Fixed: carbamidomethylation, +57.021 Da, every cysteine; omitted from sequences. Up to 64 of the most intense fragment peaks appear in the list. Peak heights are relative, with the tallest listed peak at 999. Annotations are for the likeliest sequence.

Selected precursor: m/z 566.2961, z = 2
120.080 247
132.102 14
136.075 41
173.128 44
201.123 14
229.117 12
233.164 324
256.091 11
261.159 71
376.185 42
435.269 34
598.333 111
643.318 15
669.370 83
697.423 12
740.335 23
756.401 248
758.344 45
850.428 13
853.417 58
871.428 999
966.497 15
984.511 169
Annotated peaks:
132.102  y1 +L
435.269  y3 +FR
598.333  y4 +Y
669.370  y5 +A
756.401  y6 +S
871.428  y7 +D
984.511  y8 +L
261.159  b2 +FL
376.185  b3 +D
853.417  y7-H2O
966.497  y8-H2O
233.164  a2
201.123  int LD-CO
229.117  int LD
120.080  Imm-F
136.075  Imm-Y
First choice: FLDSAYFRL
Confidence: very high
Alternatives: none found
Modified residues: none; Calculated mass: 1130.5760 Da; Error: +1.4 ppm; Matched intensity: 94%; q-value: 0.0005; From protein: Phospholipase DDHD1 (DDHD1, Q8NEL9); Position in protein: 808-816; Measured neutral mass: 1130.578 Da; Order taken from the database: F7-R8

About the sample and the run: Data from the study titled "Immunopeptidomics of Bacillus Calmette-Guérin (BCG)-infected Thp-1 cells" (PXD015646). The sample: organism: Homo sapiens infected with Mycobacterium bovis BCG; strain: THP-1; material: macrophage-like cells (PMA-differentiated); treatment: infection with BCG-GFP; extract: HLA class I-bound peptides (W6/32 immunoprecipitation); fraction: pooled even HPLC fractions. The peptides went into the measurement without being digested by a protease. The mass spectrometer was Orbitrap Fusion Lumos.